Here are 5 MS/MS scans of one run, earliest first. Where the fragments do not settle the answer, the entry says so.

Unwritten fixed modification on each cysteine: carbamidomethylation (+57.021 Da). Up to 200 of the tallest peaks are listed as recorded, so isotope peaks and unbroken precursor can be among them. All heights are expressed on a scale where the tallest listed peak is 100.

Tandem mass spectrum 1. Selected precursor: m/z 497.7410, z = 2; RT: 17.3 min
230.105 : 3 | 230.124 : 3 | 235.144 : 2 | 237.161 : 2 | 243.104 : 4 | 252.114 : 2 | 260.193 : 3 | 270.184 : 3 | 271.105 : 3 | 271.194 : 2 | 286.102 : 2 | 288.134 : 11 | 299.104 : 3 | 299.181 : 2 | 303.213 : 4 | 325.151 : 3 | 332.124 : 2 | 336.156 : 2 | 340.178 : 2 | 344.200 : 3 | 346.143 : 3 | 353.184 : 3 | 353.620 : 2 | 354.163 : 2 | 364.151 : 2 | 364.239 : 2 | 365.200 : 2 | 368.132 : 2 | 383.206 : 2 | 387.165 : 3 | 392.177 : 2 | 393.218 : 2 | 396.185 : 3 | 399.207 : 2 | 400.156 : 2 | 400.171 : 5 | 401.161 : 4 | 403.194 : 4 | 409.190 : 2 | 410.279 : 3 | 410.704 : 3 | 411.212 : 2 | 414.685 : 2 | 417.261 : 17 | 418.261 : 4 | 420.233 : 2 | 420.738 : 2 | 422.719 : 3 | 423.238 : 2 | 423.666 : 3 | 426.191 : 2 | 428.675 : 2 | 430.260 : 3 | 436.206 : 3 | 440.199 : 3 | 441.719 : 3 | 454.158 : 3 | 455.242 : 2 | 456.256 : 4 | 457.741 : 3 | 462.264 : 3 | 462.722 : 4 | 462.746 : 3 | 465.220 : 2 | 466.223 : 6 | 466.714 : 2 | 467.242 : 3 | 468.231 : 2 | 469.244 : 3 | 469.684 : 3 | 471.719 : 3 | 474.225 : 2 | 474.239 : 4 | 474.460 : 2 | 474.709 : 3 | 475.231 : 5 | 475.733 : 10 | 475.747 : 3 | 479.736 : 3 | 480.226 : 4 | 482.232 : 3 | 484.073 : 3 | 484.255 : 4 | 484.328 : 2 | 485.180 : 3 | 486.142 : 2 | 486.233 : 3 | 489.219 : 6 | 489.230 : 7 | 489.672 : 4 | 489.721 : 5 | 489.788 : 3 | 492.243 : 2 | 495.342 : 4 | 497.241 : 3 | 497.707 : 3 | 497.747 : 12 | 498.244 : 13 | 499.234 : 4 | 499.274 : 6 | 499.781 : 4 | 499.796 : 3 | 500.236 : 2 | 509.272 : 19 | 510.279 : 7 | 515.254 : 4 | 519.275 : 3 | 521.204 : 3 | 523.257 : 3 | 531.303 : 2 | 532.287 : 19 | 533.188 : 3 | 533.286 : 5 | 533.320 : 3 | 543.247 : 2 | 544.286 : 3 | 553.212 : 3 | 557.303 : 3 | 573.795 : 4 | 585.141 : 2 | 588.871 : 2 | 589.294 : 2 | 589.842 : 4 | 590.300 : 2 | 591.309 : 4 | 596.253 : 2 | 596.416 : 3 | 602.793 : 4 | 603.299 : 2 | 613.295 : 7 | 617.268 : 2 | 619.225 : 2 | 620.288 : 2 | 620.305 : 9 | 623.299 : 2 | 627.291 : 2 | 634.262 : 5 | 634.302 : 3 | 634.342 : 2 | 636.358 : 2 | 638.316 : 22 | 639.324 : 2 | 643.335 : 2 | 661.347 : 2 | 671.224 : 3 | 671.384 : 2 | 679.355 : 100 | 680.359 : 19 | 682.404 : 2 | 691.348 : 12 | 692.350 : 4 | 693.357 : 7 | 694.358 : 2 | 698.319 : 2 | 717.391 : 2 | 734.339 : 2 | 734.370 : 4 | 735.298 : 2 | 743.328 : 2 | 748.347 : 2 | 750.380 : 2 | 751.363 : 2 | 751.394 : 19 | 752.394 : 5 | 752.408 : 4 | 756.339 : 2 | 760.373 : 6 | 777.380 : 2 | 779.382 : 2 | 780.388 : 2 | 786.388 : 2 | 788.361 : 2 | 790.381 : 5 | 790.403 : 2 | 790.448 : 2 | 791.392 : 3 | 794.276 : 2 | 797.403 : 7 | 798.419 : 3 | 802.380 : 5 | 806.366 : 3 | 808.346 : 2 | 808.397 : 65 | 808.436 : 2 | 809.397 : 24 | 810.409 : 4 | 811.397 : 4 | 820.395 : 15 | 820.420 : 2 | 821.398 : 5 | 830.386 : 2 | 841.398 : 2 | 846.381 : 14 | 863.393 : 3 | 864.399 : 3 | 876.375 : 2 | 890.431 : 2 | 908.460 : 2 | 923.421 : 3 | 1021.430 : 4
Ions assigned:
y_2	303.213
y_3	417.261
y_4	532.287
y_5	679.355
y_5^2	340.178
y_6	808.397
y_4-NH3	515.254
y_5-H2O	661.347
y_6-H2O	790.381
y_6-NH3^2	396.185
a_2	288.134
precursor-NH3^2	489.230
y_3+i	418.261
y_4+i	533.286
y_5+i	680.359
y_6+i	809.397
Putative peptide: WEFDNKR
Reliability: 0.85
Could also be: none of these (confidence 0.15)

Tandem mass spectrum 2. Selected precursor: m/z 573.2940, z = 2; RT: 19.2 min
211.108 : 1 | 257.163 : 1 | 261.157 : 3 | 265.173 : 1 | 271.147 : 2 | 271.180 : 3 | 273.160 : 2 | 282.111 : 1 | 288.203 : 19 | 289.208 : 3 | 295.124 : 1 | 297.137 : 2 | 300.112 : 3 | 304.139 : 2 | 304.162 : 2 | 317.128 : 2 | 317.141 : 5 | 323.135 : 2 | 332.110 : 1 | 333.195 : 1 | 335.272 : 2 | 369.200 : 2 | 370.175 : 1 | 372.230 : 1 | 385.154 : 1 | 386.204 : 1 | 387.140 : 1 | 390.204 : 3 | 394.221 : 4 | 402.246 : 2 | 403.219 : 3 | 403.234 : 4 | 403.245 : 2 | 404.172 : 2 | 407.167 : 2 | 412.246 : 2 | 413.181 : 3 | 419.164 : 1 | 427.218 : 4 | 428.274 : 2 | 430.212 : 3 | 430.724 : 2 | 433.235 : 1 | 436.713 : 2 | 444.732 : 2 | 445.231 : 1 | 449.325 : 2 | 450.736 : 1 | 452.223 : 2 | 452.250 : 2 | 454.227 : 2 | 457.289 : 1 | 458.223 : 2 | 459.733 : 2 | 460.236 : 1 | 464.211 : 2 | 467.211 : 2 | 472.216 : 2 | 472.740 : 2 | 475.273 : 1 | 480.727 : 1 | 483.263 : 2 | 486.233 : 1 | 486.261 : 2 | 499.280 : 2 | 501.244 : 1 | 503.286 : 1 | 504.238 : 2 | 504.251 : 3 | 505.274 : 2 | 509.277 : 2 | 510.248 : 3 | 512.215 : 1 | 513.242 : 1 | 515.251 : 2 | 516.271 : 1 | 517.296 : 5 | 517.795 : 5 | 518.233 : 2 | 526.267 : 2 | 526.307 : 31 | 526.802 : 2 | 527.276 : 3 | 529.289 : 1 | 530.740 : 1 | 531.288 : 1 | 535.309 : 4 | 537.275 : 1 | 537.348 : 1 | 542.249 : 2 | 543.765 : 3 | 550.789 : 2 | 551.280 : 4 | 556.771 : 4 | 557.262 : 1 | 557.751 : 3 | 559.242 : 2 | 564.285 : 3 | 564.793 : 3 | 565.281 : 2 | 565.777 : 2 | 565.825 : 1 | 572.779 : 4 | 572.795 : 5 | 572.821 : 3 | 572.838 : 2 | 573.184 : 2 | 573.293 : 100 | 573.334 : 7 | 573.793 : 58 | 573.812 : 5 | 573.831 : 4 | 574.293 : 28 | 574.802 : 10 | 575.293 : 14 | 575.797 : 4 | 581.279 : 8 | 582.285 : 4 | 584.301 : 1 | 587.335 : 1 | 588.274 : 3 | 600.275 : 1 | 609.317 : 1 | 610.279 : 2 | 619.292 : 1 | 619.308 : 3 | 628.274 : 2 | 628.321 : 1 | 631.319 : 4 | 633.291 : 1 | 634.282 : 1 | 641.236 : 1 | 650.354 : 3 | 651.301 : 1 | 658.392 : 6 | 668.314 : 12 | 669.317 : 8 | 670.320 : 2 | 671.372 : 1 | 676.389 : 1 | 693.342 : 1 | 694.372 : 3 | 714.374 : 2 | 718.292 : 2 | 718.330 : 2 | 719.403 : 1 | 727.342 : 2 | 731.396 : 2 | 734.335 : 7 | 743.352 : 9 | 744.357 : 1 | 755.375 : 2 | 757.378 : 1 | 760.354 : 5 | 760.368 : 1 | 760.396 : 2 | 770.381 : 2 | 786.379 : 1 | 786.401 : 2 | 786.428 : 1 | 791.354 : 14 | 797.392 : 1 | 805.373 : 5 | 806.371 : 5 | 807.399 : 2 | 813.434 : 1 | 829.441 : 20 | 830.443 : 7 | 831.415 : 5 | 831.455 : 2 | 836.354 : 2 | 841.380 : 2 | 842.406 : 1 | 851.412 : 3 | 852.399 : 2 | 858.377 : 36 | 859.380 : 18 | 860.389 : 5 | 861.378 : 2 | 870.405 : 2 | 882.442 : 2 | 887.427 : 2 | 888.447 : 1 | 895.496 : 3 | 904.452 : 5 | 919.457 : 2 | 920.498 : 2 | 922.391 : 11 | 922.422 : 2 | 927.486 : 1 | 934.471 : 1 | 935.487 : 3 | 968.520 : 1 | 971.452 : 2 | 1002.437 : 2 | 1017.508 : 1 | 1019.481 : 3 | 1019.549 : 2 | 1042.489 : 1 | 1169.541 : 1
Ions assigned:
y_2	288.203
y_3	403.234
y_5	619.308
y_7	829.441
b_2	317.141
b_4	527.276
b_5	628.321
b_6	743.352
b_7	858.377
b_8	971.452
b_8^2	486.233
y_2-NH3	271.180
y_6-H2O	714.374
y_8-NH3	968.520
b_2-NH3	300.112
b_4-NH3	510.248
a_4	499.280
precursor-H2O^2	564.285
precursor^2	573.293
int TDD	332.110
int PLTD	427.218
int PLTDD	542.249
y_2+i	289.208
precursor^2+i	573.793
precursor^2+2i	574.293
b_6+i	744.357
y_7+i	830.443
b_7+i	859.380
b_7+2i	860.389
Putative peptide: CRPLTDDLR
Reliability: 0.65
Could also be: none of these (confidence 0.35)

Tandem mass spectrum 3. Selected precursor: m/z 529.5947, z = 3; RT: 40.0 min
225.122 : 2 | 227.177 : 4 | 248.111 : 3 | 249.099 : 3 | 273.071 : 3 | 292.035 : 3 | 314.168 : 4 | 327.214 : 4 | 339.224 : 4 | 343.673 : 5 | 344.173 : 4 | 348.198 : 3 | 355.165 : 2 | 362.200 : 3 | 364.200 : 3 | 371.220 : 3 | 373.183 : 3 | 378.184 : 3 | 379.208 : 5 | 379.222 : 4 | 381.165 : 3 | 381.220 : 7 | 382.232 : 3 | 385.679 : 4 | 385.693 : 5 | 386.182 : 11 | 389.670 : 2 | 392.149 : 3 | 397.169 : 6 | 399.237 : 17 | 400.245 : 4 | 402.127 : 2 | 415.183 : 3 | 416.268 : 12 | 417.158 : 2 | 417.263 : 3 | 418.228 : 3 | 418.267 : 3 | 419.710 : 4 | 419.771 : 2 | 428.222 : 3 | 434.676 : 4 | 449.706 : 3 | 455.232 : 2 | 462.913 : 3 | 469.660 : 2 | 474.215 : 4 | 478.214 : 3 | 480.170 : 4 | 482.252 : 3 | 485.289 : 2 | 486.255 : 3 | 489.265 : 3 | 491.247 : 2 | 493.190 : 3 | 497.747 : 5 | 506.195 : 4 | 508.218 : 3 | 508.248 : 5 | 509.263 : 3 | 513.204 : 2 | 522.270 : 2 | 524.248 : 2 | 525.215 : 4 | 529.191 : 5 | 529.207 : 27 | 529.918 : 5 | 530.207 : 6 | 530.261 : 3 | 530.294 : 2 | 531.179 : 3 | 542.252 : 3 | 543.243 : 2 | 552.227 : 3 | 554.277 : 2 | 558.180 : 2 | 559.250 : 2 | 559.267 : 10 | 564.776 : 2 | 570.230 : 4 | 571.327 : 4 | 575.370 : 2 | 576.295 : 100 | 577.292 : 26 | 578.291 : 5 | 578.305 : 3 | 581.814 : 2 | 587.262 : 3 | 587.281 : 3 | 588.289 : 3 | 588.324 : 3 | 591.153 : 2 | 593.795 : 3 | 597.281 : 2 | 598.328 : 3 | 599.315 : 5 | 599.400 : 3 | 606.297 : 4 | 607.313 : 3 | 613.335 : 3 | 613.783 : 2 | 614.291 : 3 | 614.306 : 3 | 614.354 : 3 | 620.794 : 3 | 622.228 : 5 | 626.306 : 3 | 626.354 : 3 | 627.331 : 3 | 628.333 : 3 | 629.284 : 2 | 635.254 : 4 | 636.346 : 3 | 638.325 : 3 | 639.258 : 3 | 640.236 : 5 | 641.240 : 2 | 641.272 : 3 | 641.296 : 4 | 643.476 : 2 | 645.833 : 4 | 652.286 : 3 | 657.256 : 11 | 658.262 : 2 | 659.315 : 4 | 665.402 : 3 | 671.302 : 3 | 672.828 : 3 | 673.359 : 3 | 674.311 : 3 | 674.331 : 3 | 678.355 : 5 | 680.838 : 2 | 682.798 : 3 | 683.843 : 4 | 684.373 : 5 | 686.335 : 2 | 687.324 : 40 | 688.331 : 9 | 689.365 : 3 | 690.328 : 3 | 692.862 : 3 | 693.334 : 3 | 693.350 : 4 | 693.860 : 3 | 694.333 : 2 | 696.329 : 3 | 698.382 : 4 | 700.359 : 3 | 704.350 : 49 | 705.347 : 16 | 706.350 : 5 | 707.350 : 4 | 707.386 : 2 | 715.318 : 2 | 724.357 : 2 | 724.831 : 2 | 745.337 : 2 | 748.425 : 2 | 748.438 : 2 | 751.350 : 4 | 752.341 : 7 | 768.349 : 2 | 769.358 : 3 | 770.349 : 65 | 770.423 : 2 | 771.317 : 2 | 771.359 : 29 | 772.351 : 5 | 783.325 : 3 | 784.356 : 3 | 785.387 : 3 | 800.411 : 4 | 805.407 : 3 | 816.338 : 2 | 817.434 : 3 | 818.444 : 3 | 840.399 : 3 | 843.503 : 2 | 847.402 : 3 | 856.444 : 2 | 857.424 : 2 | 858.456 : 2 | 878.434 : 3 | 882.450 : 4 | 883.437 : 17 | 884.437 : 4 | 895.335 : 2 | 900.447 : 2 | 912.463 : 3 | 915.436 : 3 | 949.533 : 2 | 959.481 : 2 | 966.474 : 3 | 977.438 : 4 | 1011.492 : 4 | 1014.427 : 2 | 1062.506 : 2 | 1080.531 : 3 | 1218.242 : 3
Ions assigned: none
Putative peptide: no confident match

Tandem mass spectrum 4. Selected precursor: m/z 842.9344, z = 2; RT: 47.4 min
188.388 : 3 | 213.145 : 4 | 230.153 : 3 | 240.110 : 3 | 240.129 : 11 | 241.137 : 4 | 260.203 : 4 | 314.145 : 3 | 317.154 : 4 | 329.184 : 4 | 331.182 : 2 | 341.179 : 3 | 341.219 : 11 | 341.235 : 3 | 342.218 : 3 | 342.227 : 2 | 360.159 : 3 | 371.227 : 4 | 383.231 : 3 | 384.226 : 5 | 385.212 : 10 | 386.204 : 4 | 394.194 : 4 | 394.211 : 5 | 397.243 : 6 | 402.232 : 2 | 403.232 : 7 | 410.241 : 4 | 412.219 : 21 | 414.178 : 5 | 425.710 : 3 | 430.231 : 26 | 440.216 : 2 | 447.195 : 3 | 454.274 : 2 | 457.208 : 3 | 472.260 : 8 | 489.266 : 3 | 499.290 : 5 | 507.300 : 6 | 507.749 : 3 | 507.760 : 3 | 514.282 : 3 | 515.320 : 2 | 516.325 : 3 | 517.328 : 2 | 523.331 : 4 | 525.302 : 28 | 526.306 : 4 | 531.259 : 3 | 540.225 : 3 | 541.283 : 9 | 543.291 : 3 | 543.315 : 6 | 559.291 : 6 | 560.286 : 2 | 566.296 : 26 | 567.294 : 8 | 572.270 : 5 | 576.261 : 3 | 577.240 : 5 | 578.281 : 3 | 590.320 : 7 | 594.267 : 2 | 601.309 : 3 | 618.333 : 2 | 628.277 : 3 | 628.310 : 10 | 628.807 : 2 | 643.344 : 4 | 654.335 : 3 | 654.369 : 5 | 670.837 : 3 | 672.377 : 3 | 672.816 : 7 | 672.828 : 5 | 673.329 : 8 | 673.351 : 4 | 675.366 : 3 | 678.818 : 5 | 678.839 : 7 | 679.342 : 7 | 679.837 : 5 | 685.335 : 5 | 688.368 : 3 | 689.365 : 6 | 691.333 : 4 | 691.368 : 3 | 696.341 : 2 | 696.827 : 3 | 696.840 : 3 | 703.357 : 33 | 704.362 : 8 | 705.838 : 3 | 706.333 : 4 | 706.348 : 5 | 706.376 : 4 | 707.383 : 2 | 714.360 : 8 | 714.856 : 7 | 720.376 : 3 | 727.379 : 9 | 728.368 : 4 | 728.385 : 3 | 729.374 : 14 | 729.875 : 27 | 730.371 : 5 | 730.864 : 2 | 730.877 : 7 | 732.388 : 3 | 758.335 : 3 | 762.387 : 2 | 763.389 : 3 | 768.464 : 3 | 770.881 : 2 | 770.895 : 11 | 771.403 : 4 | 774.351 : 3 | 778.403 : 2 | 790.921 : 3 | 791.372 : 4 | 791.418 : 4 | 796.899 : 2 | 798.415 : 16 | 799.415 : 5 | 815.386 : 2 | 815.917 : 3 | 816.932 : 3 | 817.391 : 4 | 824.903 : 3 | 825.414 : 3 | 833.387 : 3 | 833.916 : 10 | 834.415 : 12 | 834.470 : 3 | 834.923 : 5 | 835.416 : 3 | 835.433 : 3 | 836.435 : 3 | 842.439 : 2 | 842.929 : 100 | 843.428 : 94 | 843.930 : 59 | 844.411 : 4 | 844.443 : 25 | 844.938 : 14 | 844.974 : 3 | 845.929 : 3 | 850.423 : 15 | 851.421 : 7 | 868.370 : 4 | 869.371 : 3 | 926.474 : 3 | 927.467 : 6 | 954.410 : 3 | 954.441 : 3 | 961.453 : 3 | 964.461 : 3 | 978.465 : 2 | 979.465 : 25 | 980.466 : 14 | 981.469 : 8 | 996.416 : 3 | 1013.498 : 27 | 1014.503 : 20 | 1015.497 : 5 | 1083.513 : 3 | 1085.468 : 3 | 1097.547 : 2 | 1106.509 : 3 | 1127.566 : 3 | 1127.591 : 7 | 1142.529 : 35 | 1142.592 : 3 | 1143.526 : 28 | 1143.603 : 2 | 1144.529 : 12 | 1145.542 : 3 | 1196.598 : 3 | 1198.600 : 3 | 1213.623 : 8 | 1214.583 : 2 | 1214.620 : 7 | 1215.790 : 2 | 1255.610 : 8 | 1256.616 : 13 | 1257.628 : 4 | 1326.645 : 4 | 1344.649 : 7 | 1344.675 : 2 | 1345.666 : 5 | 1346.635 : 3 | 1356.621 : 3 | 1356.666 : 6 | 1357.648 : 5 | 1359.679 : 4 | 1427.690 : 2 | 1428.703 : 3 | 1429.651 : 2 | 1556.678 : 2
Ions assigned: none
Putative peptide: no confident match

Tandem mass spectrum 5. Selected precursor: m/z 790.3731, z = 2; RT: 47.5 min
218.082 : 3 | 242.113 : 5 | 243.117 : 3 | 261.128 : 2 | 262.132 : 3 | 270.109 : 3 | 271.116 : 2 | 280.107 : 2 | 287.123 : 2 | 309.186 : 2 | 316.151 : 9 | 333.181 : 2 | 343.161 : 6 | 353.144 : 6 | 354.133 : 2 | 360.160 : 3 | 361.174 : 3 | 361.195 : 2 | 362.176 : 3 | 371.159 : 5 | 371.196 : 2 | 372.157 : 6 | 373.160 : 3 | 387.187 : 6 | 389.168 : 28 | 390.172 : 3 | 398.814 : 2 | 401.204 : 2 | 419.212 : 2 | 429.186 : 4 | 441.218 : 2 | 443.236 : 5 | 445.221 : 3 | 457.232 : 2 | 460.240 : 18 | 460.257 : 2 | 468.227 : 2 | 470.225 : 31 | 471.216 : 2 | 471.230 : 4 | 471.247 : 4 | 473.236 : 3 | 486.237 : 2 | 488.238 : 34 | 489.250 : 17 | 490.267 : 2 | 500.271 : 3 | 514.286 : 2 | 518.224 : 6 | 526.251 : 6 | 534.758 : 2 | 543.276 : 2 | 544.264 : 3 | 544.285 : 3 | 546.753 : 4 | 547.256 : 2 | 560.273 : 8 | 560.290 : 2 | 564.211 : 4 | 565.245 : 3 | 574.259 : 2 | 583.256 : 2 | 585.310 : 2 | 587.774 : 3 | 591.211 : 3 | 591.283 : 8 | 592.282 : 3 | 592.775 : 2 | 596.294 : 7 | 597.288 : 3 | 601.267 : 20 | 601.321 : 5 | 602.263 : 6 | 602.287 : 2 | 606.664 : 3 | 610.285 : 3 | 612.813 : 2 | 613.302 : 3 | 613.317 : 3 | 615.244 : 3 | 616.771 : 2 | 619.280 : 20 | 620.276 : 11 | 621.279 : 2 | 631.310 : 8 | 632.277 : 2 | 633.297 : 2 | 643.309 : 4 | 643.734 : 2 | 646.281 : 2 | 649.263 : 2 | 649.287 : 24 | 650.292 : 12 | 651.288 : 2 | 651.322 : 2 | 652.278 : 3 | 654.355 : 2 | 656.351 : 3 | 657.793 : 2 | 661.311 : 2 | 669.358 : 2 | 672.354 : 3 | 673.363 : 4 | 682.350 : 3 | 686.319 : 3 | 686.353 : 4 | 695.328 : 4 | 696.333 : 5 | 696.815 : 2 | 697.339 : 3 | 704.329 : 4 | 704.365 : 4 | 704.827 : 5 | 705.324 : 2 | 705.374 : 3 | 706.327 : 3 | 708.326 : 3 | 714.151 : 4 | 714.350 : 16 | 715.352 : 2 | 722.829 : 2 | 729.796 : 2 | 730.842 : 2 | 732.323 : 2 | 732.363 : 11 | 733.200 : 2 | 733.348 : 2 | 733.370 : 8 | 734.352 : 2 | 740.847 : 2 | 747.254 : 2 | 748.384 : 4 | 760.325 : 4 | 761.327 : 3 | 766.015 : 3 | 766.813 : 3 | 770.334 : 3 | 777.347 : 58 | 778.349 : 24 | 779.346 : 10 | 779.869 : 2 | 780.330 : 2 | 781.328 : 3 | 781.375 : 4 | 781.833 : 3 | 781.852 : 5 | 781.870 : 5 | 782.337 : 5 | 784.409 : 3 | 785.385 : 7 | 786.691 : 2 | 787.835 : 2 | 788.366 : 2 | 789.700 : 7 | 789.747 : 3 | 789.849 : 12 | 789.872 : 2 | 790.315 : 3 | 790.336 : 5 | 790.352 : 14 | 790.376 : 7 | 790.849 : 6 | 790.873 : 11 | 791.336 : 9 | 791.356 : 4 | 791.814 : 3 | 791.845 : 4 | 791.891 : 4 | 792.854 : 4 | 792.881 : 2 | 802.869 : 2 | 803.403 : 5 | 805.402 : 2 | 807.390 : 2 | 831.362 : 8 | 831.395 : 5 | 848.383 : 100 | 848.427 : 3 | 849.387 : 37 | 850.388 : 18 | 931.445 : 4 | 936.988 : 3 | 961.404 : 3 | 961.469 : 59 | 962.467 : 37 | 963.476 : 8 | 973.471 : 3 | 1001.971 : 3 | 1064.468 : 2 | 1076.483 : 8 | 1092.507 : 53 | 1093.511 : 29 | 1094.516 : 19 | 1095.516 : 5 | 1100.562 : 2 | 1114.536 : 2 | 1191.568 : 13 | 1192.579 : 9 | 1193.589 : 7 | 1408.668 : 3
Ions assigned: none
Putative peptide: no reliable match

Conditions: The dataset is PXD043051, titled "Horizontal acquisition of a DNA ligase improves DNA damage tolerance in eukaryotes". The sample comes from Adineta vaga. Conditions of this sample: material: whole animal soluble protein extract. Peptides were generated by digestion with trypsin. Note that the instrument was timsTOF Pro.